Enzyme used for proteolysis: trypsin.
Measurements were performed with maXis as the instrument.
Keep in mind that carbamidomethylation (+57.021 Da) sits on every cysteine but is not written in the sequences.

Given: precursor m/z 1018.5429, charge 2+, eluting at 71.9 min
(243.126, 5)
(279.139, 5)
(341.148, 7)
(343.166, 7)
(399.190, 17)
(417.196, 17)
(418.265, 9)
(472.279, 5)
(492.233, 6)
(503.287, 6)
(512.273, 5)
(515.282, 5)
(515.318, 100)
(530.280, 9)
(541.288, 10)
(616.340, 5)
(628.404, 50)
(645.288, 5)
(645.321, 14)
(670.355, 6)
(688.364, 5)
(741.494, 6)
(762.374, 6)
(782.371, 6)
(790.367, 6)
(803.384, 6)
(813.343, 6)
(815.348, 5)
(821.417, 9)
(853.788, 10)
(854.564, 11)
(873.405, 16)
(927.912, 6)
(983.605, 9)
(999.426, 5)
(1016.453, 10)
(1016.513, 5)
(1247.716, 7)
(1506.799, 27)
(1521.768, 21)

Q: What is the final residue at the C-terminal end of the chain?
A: K, that is, lysine.

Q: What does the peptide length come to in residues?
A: The peptide has 19 residues.

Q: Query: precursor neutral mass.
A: The calculation (m/z − 1.00728) × 2 returns 2035.071 Da.

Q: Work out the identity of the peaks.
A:
y4 418.265
y5 +P 515.318
y6 +I 628.404
y7 +I 741.494
y8 +L 854.564
y9 +E 983.605
y11 +TY 1247.716
y14 +DGS 1506.799
b4 417.196
b5 +L 530.280
b14 1521.768
b4-H2O 399.190
b5-H2O 512.273

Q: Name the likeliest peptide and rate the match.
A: TDSLLDGSTYELIIPSLAK (prob. 99%)

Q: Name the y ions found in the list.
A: y4, y5, y6, y7, y8, y9, y11 and y14.

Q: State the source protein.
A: Pentatricopeptide repeat-containing protein At1g79490, mitochondrial (EMB2217, Q9SAK0), residues 307 to 325; it is shared, with other genes numbering 2.

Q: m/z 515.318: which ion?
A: The ion at m/z 515.318 is y5, corresponding to the last 5 residues (PSLAK), charge 1+.

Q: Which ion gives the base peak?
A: m/z 515.318 is due to y5, that is, the last 5 residues (PSLAK), charge 1+.